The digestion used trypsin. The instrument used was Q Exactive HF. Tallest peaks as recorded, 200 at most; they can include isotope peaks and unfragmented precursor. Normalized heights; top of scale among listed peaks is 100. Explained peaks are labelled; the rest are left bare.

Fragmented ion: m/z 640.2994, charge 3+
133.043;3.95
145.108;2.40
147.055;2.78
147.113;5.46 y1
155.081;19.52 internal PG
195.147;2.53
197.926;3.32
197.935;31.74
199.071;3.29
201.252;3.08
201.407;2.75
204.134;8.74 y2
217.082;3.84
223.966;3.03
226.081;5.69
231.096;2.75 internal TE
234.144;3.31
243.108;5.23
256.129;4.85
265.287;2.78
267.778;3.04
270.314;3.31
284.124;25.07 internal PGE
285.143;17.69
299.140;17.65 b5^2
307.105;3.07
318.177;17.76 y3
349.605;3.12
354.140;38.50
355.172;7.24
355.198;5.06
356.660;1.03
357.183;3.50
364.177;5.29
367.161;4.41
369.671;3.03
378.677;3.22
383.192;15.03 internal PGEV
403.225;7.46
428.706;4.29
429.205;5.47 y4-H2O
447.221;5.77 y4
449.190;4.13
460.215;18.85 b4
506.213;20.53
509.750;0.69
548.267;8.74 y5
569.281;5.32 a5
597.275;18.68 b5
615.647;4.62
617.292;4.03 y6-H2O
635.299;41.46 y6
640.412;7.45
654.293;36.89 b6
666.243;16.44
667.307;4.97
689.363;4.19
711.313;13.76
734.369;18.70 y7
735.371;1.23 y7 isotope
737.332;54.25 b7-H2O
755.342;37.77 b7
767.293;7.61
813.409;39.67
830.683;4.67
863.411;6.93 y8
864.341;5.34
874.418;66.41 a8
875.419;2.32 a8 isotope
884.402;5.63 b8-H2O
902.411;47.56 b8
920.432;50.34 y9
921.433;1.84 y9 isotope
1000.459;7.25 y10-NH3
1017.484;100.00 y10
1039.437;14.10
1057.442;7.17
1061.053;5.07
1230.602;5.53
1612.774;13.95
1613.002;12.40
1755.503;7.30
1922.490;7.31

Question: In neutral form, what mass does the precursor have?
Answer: First m/z − 1.00728, then × 3: 1917.876 Da.

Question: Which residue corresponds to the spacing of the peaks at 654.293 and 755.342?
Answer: The separation is 101.049, consistent with threonine (T) at residue mass 101.048.

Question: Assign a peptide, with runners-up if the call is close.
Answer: RDSTHGTFPGEVSTENGK [99%]
Probable co-eluting peptide: EDATSSHTIDPTC(cam)GGGC(cam)R/3 at m/z 640.93, with 449.190 y4, 506.213 y5, 666.243 y6, 767.293 y7, 864.341 y8, 1057.442 b10